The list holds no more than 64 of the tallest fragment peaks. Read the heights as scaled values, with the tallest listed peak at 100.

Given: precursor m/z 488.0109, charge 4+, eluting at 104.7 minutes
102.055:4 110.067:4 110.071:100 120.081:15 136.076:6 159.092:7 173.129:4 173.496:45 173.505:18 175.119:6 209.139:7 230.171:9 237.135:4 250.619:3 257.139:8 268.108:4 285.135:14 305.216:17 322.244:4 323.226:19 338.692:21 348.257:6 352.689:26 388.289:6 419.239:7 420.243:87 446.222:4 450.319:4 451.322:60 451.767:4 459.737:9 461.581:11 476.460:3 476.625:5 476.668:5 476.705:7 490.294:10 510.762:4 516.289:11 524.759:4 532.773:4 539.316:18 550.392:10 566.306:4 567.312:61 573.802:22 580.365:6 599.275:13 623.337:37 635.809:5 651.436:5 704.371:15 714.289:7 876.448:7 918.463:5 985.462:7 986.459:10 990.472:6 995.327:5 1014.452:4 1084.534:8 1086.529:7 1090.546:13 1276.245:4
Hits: {"(tmtpro)-DFHVDEQTTVK(tmtpro) and a sodium ion in place of a proton (+21.982 Da), position not fixed by the fragments": 0.90}
Species: Bos taurus
Ions assigned: 110.071 imm. H, 120.081 imm. F, 209.139 internal HV-CO, 237.135 internal HV, 257.139 internal FH-CO, 285.135 internal FH, 305.216 tag ion, 352.689 b3++, 420.243 b1, 451.322 y1, 459.737 b5++, 461.581 y9+++, 516.289 y6++, 539.316 a2, 550.392 y2, 567.312 b2, 573.802 y7++, 599.275 b7++, 623.337 y8++, 651.436 y3, 704.371 b3, 918.463 b5

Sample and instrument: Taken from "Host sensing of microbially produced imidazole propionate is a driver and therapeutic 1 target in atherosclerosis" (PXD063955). The sample under study is from Mus musculus. Digestion: trypsin. Instrument used: Orbitrap Fusion. Fragmentation used: HCD.